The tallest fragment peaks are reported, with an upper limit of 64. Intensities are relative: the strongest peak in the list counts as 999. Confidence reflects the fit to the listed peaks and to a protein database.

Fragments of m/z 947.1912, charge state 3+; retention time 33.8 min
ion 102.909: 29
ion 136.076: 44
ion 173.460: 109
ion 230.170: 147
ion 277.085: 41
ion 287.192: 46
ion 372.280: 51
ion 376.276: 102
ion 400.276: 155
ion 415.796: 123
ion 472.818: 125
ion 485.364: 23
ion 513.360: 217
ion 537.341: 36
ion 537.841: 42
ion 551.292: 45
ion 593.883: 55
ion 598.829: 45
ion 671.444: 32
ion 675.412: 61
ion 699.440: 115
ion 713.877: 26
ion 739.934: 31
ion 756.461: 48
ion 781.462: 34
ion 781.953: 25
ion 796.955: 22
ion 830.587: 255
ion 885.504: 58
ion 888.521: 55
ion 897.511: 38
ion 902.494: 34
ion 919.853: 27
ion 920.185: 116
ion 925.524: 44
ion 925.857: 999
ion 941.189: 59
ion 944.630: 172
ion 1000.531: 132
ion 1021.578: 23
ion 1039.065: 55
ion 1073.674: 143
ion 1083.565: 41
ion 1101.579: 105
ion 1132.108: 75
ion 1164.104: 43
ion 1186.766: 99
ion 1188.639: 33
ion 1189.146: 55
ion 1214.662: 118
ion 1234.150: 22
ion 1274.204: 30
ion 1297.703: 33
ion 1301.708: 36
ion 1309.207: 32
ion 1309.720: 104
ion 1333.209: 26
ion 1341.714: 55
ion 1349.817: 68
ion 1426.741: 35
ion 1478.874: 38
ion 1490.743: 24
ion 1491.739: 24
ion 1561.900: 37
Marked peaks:
p-CH4SO+++: 925.857
y3: 830.587
b3: 513.360
y4: 944.630
b2: 400.276
cleaved tag: 230.170
y5: 1073.674
b7: 1000.531
y4++: 472.818
y3++: 415.796
b9: 1214.662
b4: 699.440
b8: 1101.579
y1: 376.276
y6: 1186.766
y15-CH4SO++: 1132.108
y7: 1349.817
y7++: 675.412
p-H2O+++: 941.189
b6: 885.504
y6++: 593.883
a2: 372.280
b5: 756.461
b1: 287.192
Y immonium: 136.076
y15++: 1164.104
y5++ isotope: 537.841
int(M[Oxidation]E): 277.085
b8-H2O: 1083.565
y8: 1478.874
y9-CH4SO: 1561.900
y5++: 537.341
b11-CH4SO: 1426.741
b10-CH4SO: 1297.703
a4: 671.444
y8++: 739.934
b11 isotope: 1491.739
b11: 1490.743
a3: 485.364
Assignment: [TMT6plex]-GIIWGEDTLM[Oxidation]EYLENPK[TMT6plex]K[TMT6plex]
Confidence: 0.99
Modifications: a TMT 6/10/11-plex tag on the N-terminus, oxidation on M10, a TMT 6/10/11-plex tag on K17 and a TMT 6/10/11-plex tag on K18
Explained intensity: 78%
Species: Homo sapiens

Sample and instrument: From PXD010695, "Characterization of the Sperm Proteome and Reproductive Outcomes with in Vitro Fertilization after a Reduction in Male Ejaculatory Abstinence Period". Material from Homo sapiens was analysed. Experimental condition: material: sperm from semen; clinical group: normal. Peptides were produced with trypsin as the protease. The peptide ions were fragmented by HCD; the mass spectrometer was Orbitrap Fusion.